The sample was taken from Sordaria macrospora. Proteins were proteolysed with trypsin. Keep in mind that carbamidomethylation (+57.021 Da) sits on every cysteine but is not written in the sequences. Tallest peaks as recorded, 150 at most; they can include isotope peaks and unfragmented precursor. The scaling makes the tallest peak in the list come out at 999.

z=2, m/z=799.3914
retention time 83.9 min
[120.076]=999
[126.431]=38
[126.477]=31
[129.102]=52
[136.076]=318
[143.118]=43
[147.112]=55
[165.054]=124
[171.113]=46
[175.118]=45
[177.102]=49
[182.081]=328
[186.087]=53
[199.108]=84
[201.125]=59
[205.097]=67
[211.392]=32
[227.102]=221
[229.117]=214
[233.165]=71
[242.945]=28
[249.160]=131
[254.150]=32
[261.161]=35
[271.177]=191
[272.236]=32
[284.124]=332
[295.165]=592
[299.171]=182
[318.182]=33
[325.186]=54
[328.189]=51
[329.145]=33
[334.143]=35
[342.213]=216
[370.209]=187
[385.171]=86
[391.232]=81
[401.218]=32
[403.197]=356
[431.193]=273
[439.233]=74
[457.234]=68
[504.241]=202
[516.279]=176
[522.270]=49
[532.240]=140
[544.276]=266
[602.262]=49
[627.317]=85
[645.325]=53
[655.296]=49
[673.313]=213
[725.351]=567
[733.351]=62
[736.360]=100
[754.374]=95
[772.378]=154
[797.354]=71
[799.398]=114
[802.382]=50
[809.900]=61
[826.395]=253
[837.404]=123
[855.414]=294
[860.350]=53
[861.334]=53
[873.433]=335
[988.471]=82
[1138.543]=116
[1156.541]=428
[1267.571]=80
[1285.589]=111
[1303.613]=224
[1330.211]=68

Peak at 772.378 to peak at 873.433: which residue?
The spacing comes out at 101.055. That corresponds to threonine (T), residue mass 101.048.

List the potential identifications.
* AGGLASTDVTPEGFLY, probability 0.99

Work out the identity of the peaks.
| m/z | ion |
|---|---|
| 136.076 | imm(Y) |
| 143.118 | internal GL-CO |
| 171.113 | internal GL |
| 177.102 | internal GF-CO |
| 182.081 | y1 |
| 186.087 | b3 |
| 199.108 | internal TP |
| 201.125 | internal VT |
| 205.097 | internal GF |
| 227.102 | internal PE |
| 233.165 | internal FL-CO |
| 261.161 | internal FL |
| 271.177 | a4 |
| 284.124 | internal PEG |
| 295.165 | y2 |
| 299.171 | b4 |
| 318.182 | internal GFL |
| 342.213 | a5 |
| 370.209 | b5 |
| 385.171 | internal TPEG |
| 431.193 | internal PEGF |
| 439.233 | b6-H2O |
| 457.234 | b6 |
| 544.276 | internal PEGFL |
| 655.296 | b8-H2O |
| 673.313 | b8 |
| 725.351 | y6 |
| 754.374 | b9-H2O |
| 772.378 | b9 |
| 826.395 | y7 |
| 855.414 | b10-H2O |
| 873.433 | b10 |
| 1138.543 | b13-H2O |
| 1156.541 | b13 |
| 1285.589 | b14-H2O |
| 1303.613 | b14 |

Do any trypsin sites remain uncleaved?
None were missed.

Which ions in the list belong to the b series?
b3, b4, b5, b6, b8, b9, b10, b13 and b14.

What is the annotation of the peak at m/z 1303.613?
Peak at m/z 1303.613, assigned b14: the first 14 residues (AGGLASTDVTPEGF), charge 1+.

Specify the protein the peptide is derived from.
Amine oxidase domain-containing protein (SMACR_02507, A0A8S8ZV60), residues 41 to 56.